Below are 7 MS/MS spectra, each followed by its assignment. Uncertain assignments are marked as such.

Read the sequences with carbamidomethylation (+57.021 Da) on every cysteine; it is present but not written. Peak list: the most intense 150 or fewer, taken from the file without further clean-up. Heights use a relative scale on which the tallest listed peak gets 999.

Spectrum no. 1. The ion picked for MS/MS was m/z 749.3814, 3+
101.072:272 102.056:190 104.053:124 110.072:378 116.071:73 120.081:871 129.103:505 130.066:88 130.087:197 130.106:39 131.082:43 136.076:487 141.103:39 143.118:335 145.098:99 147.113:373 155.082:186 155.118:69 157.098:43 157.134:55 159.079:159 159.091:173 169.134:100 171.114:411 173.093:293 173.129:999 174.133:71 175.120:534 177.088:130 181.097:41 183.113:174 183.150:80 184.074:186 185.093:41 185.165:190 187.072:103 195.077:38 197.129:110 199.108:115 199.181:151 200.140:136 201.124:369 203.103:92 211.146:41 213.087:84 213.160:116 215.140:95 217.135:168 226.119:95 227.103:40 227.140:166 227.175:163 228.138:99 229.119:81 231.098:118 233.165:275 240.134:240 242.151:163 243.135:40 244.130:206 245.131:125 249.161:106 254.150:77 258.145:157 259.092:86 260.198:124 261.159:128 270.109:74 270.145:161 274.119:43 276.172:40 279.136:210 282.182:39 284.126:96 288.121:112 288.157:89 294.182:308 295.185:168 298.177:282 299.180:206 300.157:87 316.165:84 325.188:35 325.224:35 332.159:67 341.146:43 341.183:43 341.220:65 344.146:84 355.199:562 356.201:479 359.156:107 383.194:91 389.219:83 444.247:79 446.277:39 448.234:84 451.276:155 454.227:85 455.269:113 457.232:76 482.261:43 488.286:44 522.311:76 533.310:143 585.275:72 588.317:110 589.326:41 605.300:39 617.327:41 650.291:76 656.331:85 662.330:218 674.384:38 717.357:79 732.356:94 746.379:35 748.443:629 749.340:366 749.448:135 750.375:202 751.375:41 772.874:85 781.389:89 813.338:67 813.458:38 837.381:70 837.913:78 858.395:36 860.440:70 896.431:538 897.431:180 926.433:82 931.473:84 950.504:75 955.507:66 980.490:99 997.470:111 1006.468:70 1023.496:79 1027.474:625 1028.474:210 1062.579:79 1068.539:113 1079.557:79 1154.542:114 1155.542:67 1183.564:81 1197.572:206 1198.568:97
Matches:
  SIEELIQHLDHAKDEAIER (prob. 0.99)
Protein: Structural maintenance of chromosomes protein (NCU07554, Q7S024) | Protein positions: 1004-1022 | Residues the ladder does not order: S1-I2, E3-L5, A16-E18
Explained peaks:
imm. Q	101.072
imm. E	102.056
imm. H	110.072
a2	173.129
a2 13C	174.133
y1	175.120
b2-H2O	183.113
b2	201.124
y5-H2O 2+	300.157
y8-H2O 2+	457.232
y4	488.286
y5	617.327
y12 2+	717.357
y6	732.356
y13-NH3 2+	772.874
y13 2+	781.389
y14 2+	837.913
y7	860.440
y8	931.473
b8	950.504
y17 2+	1023.496
y9	1068.539
y10	1183.564

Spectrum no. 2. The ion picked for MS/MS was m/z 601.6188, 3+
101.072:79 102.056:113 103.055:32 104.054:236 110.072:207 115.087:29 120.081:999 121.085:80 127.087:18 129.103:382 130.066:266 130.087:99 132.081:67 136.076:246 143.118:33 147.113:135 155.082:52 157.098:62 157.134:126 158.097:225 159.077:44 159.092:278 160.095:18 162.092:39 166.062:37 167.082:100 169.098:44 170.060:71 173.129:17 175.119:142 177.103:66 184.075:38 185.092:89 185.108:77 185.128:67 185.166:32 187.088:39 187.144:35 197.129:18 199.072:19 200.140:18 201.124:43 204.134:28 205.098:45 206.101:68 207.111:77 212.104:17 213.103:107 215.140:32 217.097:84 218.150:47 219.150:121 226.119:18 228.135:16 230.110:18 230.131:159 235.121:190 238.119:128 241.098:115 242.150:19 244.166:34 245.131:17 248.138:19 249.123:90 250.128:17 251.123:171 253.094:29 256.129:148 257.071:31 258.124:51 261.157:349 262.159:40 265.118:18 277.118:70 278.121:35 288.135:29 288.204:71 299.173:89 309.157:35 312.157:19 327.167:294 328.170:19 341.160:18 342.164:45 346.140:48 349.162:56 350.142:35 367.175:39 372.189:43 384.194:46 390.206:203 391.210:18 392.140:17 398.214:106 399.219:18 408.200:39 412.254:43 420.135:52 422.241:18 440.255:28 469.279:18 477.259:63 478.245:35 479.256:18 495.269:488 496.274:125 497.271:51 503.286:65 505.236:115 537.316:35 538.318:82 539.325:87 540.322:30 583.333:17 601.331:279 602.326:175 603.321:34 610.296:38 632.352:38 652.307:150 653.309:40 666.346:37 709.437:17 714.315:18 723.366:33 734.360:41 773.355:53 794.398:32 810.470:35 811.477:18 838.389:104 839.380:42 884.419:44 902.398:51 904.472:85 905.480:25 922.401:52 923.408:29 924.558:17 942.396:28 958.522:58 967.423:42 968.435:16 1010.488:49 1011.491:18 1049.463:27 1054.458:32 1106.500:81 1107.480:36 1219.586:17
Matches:
  WAPSAAIGFEYDPHNK (prob. 0.99)
Protein: DNA-directed RNA polymerase II subunit RPB3 (NCU01515, Q1K5K1) | Protein positions: 180-195 | Residues the ladder does not order: W1-A2, P3-A6
Explained peaks:
imm. E	102.056
imm. H	110.072
imm. F	120.081
imm. F 13C	121.085
y1-H2O	129.103
y1-NH3	130.087
imm. Y	136.076
y1	147.113
imm. W	159.092
imm. W 13C	160.095
a2	230.131
int. APS-H2O	238.119
int. AIG	242.150
y4 2+	248.138
int. APS	256.129
b2	258.124
y2	261.157
y2 13C	262.159
int. APSA	327.167
int. APSA 13C	328.170
int. PHN	349.162
y3	398.214
y3 13C	399.219
y4-H2O	477.259
y4-NH3	478.245
y4	495.269
y4 13C	496.274
int. PSAAIG	497.271
y5	610.296
y6	773.355
y7	902.398
y8	1049.463
y9	1106.500
y10	1219.586

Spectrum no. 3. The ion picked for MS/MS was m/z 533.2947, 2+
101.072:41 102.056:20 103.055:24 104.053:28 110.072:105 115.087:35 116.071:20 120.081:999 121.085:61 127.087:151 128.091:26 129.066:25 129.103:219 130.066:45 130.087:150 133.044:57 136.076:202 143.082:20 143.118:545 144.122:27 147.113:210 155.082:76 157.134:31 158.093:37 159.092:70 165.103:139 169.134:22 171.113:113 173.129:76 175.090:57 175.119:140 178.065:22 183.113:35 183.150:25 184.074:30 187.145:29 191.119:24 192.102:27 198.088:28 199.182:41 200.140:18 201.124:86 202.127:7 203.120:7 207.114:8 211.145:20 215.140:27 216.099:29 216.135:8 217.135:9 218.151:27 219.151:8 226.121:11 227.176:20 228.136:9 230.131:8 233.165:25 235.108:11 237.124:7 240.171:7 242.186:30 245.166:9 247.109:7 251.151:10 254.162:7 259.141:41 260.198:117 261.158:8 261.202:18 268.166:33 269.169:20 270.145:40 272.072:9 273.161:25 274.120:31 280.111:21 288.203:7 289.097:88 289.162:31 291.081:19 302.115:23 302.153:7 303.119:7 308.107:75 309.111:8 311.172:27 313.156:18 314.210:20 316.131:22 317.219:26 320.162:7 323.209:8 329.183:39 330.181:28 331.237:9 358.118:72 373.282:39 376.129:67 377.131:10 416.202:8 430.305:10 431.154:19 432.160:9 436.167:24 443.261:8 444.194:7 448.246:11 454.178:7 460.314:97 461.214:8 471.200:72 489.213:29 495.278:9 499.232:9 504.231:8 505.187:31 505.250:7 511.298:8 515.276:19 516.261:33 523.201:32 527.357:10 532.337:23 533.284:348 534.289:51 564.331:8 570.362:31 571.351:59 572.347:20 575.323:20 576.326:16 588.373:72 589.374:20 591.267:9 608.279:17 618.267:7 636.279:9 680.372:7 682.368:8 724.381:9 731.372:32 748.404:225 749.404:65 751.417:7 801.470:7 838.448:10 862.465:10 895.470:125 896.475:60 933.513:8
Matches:
  GLFCQSLLK (prob. 0.99)
Protein: Pre-mRNA-splicing factor cwc22 (msp-1, Q7RX84) | Protein positions: 254-262 | Residues the ladder does not order: G1-L2
Explained peaks:
imm. Q	101.072
imm. F	120.081
imm. F 13C	121.085
y1-H2O	129.103
y1-NH3	130.087
imm. C(cam)	133.044
a2	143.118
a2 13C	144.122
y1	147.113
b2	171.113
int. SL-CO	173.129
int. SL-H2O	183.113
int. QS-H2O	198.088
int. LL-CO	199.182
int. SL	201.124
int. SL 13C	202.127
int. QS	216.099
int. LL	227.176
int. LF-CO	233.165
y2-H2O	242.186
y2	260.198
int. LF	261.158
y2 13C	261.202
int. FC-CO	280.111
int. CQ	289.097
int. FC	308.107
int. FC 13C	309.111
int. QSL-H2O	311.172
int. SLL	314.210
int. QSL	329.183
int. CQS-H2O	358.118
y3	373.282
int. CQS	376.129
int. CQS 13C	377.131
int. FCQ	436.167
y4	460.314
int. CQSL	489.213
int. FCQS	523.201
y5-H2O	570.362
y5-NH3	571.351
y5	588.373
y5 13C	589.374
y6-NH3	731.372
y6	748.404
y6 13C	749.404
y7	895.470
y7 13C	896.475

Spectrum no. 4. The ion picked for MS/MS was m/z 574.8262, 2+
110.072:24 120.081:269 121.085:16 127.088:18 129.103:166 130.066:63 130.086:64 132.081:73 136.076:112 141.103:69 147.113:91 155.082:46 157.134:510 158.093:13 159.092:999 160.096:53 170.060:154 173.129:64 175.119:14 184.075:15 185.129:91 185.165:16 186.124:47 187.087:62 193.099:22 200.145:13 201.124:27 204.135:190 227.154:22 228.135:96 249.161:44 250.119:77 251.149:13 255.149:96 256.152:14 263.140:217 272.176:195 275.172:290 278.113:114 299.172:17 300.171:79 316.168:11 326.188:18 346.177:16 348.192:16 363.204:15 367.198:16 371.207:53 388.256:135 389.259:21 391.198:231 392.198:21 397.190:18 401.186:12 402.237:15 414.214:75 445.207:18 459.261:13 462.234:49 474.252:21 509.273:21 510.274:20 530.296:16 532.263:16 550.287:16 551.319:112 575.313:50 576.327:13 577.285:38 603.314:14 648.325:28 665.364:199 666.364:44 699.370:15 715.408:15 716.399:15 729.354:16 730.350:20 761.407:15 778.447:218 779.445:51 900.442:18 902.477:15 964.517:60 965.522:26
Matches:
  ALWLNYLAGK (prob. 0.99)
Protein: Chalcone isomerase domain-containing protein (NCU01218, F5HHM6) | Protein positions: 351-360 | Residues the ladder does not order: A1-L2
Explained peaks:
y1-H2O	129.103
y1-NH3	130.086
imm. Y	136.076
y1	147.113
a2	157.134
imm. W	159.092
imm. W 13C	160.096
b2	185.129
y2-H2O	186.124
y2	204.135
int. LN	228.135
int. NY-CO	250.119
int. LW-CO	272.176
y3	275.172
int. NY	278.113
int. LW	300.171
int. YLA	348.192
b3	371.207
y4	388.256
y4 13C	389.259
int. LNY	391.198
int. LNY 13C	392.198
int. WLN	414.214
int. NYLA	462.234
y8-NH3 2+	474.252
y5	551.319
y6	665.364
y6 13C	666.364
y7	778.447
y7 13C	779.445

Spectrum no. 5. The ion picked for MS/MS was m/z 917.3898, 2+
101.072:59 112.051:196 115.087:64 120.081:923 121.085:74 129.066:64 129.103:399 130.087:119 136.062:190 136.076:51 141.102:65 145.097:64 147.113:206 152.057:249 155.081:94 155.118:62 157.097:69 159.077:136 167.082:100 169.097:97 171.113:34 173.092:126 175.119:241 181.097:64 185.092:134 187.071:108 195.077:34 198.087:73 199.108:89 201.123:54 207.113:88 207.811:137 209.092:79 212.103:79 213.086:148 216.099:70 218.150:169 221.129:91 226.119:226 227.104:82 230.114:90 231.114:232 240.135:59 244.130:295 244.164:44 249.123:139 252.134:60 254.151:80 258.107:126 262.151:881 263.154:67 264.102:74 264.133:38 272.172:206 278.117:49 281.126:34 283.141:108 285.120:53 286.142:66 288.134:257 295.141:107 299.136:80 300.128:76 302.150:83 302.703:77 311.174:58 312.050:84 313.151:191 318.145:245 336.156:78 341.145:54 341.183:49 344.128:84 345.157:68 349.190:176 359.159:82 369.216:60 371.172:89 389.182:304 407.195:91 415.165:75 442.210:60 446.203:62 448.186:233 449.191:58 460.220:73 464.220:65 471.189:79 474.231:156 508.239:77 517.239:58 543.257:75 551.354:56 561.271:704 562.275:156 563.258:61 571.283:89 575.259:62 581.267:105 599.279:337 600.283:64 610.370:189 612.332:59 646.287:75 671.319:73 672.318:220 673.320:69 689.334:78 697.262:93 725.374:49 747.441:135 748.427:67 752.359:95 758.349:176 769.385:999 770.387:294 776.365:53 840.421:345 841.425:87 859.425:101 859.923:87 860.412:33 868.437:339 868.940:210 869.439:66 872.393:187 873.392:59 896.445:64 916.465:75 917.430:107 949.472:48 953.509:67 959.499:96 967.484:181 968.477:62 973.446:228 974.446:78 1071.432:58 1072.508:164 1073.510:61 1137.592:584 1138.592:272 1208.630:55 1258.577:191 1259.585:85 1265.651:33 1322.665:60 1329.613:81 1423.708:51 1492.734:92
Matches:
  ASFTAGEVTNS[Phospho]QPDMAK (prob. 0.95)
Protein: histone acetyltransferase (NCU09825, Q7S1R7) | Protein positions: 425-441 | Residues the ladder does not order: A1-S2, F3-T4, A5-V8, T9-S11
Explained peaks:
imm. Q	101.072
imm. F	120.081
imm. F 13C	121.085
y1-H2O	129.103
y1-NH3	130.087
y1	147.113
b2	159.077
y2-NH3	201.123
int. TAG-H2O	212.103
y2	218.150
int. TAG	230.114
int. AGE	258.107
int. GEV	286.142
b3-H2O	288.134
int. SFT-H2O	318.145
int. SFT	336.156
int. QPD	341.145
int. PDM	344.128
y3	349.190
int. TAGE	359.159
b4-H2O	389.182
b4	407.195
int. PDMA	415.165
y4-H2O	446.203
b5-H2O	460.220
y4	464.220
b6-H2O	517.239
y5-H2O	543.257
y5	561.271
y5 13C	562.275
b7-H2O	646.287
y6-H2O	671.319
y6	689.334
y7-H3PO4	758.349
y8-H3PO4	872.393
y8-H3PO4 13C	873.392
y9-H3PO4	973.446
y9-H3PO4 13C	974.446
y9	1071.432
y10-H3PO4	1072.508
y10-H3PO4 13C	1073.510
y12-H3PO4	1258.577
y12-H3PO4 13C	1259.585
y13-H3PO4	1329.613

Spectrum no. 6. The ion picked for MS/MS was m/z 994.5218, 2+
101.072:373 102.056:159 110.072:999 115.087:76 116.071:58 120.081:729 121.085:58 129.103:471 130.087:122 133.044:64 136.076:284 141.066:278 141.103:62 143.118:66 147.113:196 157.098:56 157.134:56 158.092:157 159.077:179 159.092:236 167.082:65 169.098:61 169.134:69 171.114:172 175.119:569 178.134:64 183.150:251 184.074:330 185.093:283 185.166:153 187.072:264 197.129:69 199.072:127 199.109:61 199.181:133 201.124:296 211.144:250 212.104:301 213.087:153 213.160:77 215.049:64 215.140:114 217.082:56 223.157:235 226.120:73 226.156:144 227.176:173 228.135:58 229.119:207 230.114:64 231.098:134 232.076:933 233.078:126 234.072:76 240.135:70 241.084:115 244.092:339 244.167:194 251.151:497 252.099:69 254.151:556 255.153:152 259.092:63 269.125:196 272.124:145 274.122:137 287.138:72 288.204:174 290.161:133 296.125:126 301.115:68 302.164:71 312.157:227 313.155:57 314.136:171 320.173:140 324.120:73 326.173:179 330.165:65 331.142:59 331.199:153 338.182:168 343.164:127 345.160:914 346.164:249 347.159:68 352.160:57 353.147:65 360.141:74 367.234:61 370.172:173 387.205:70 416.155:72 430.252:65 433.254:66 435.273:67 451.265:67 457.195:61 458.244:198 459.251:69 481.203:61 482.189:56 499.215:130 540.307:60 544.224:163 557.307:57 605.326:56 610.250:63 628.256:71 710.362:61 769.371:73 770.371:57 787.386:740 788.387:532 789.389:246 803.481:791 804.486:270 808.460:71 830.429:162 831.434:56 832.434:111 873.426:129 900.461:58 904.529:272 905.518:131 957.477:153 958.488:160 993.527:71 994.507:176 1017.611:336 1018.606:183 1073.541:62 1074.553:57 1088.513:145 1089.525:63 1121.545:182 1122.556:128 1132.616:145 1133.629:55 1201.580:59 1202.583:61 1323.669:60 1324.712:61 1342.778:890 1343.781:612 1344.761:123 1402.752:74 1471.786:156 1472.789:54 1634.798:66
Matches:
  GTQTEEPLDLTPATVFLR (prob. 0.99)
Protein: LisH domain-containing protein (NCU06838, Q1K8X0) | Protein positions: 226-243 | Residues the ladder does not order: G1-T2, T4-E6, P7-D9, P12-V15
Explained peaks:
imm. Q	101.072
imm. E	102.056
imm. F	120.081
imm. F 13C	121.085
b2-H2O	141.066
y1-NH3	158.092
b2	159.077
y1	175.119
b3-H2O	269.125
b3	287.138
y2	288.204
int. DLT-H2O	312.157
int. PLD	326.173
int. DLT	330.165
int. TEE	360.141
b4-H2O	370.172
y3	435.273
int. TEEP	457.195
b5-H2O	499.215
int. PLDLT	540.307
b6-H2O	628.256
y7	803.481
y7 13C	804.486
y8	904.529
y9	1017.611
y9 13C	1018.606
y12	1342.778
y12 13C	1343.781

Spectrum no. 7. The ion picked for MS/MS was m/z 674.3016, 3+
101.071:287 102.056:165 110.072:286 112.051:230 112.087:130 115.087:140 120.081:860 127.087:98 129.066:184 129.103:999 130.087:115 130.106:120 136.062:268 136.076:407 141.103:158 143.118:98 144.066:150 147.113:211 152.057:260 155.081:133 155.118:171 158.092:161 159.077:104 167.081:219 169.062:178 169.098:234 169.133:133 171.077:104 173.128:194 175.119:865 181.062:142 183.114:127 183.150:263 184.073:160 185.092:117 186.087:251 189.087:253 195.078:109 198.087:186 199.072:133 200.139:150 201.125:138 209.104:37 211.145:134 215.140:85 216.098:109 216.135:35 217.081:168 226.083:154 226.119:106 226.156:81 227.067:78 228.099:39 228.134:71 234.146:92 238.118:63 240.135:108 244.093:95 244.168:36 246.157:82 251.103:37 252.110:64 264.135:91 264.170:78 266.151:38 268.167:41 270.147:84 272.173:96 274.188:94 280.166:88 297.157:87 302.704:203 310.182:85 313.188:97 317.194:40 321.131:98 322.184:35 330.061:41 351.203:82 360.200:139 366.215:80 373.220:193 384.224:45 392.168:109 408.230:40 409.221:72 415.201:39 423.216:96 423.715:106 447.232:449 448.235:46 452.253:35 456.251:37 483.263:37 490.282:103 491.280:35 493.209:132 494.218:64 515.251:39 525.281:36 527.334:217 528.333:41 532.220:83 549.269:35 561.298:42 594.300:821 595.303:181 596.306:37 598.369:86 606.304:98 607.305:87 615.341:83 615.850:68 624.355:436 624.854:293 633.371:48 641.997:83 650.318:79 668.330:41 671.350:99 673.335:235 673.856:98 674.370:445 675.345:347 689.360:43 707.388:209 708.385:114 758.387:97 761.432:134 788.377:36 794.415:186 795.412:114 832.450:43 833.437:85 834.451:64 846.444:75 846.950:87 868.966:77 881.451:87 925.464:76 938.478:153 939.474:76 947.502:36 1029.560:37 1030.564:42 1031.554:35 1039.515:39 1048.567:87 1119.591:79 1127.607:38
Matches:
  DTPLS[Phospho]ATSETGSSLFSNAR (prob. 0.35)
  DTPLSATS[Phospho]ETGSSLFSNAR (prob. 0.25)
  DTPLSAT[Phospho]SETGSSLFSNAR (prob. 0.15)
  DTPLSATSET[Phospho]GSSLFSNAR (prob. 0.10)
Localization is not certain.
Protein: Endosomal peripheral membrane protein (NCU05634, Q7S5S4) | Protein positions: 619-637
Explained peaks for the leading candidate:
imm. E	102.056
imm. R-NH3	112.087
imm. F	120.081
y1-NH3	158.092
y1	175.119
a2	189.087
b2-H2O	199.072
b2	217.081
y2	246.157
y3	360.200
y4	447.232
y4 13C	448.235
y5	594.300
y5 13C	595.303
y5 13C2	596.306
b7-H3PO4	668.330
y6	707.388
y6 13C	708.385
y7	794.415
y7 13C	795.412
y8	881.451
y9	938.478
y9 13C	939.474
y10	1039.515

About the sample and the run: The origin of the sample is Neurospora crassa. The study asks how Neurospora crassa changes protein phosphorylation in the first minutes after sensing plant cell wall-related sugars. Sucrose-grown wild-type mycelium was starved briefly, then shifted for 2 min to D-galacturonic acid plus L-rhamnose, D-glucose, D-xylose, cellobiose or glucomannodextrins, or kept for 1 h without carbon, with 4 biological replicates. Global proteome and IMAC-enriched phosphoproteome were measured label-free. The proteins underwent trypsin digestion. Which instrument? Q Exactive.